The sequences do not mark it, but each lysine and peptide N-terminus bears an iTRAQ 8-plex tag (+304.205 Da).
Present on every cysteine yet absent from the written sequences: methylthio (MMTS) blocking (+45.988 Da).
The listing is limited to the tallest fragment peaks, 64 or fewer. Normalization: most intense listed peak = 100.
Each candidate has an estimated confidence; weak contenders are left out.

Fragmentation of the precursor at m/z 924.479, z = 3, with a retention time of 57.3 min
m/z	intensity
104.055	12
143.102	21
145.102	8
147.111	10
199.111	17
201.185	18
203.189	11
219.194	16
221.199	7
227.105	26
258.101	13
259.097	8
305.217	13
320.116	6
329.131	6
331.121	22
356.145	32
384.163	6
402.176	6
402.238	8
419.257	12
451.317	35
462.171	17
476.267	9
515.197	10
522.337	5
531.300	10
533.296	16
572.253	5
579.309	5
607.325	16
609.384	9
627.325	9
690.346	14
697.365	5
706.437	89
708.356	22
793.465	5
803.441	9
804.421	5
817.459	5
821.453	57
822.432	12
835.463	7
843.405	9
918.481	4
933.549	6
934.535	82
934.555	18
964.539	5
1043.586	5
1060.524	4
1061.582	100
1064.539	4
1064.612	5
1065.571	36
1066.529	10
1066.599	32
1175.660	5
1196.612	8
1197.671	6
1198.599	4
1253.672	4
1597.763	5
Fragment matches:
| m/z | ion |
|---|---|
| 104.06 | Imm-M |
| 356.15 | internal-PEE |
| 419.26 | b(1) |
| 451.32 | y(1) |
| 531.30 | y(7)++ |
| 607.33 | b(3) |
| 609.38 | y(3) |
| 690.35 | b(4)-H2O |
| 706.44 | y(4) |
| 708.36 | b(4) |
| 803.44 | b(5)-H2O |
| 804.42 | b(5)-NH3 |
| 817.46 | y(5)-H2O |
| 821.45 | b(5) |
| 918.48 | parent-H2O+++ |
| 934.54 | b(6) |
| 964.54 | y(6) |
| 1043.59 | y(7)-H2O |
| 1061.58 | y(7) |
| 1065.57 | b(7) |
| 1196.61 | b(8) |
| 1597.76 | b(13) |
Peptide matches:
  NGMTLLMMGSADALPEEPSAK [99%]
Formula: C104[13C]14H199N29[15N]2O38S3
Calculated monoisotopic mass: 2770.4165 Da
Protein: Ubiquitin carboxyl-terminal hydrolase 14 (USP14, P54578)
Precursor neutral mass: 2770.415 Da
Order taken from the database: G2-M3, G9-A13, S19-A20

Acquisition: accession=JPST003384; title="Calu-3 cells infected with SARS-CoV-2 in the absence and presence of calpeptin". Origin (species): Homo sapiens. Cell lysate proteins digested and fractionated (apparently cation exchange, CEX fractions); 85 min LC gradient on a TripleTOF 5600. The enzyme used for digestion was trypsin. Acquisition instrument: TripleTOF 5600.